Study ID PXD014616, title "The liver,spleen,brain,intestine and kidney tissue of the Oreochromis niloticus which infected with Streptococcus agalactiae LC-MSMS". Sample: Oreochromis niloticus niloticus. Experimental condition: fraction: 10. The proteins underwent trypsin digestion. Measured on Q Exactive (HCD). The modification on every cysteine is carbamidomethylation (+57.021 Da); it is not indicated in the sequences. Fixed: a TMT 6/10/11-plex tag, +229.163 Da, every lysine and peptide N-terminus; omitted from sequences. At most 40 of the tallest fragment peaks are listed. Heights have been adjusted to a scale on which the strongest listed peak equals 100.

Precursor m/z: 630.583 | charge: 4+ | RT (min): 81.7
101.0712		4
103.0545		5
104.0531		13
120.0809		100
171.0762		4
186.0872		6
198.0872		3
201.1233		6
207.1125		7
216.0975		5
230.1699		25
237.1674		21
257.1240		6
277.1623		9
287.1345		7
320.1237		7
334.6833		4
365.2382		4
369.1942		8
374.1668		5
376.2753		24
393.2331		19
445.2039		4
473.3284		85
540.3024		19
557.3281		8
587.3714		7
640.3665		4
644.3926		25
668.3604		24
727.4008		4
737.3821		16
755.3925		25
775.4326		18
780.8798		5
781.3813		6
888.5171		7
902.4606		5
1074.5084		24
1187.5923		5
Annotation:
imm F: 120.0809
y2: 473.3284
y4: 644.3926
whole tag: 230.1699
b4: 755.3925
b3: 668.3604
y1: 376.2753
b7: 1074.5084
y2++: 237.1674
b2: 540.3024
b1: 393.2331
y5: 775.4326
b4-H2O: 737.3821
imm M: 104.0531
y3: 587.3714
y6: 888.5171
FGD internal: 320.1237
TNA internal: 287.1345
NAA internal: 257.1240
NA internal: 186.0872
LS internal: 201.1233
QS internal: 216.0975
b8: 1187.5923
STNA internal: 374.1668
b5: 902.4606
a3: 640.3665
imm Q: 101.0712
a4: 727.4008
a1: 365.2382
QS-H2O internal: 198.0872
Candidates:
* YFQSFGDLSTNAAIMGNPK | near certain
Mods: only the fixed ones; Intensity explained: 90%; Cleavages seen: 13 of 18; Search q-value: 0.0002; From protein: Hemoglobin subunit epsilon 1 (HBE1, A0A669DNM1); Residues: 42-60; Taxon: Oreochromis niloticus; Precursor neutral mass: 2518.303 Da; Order taken from the database: G6-D7, S9-A13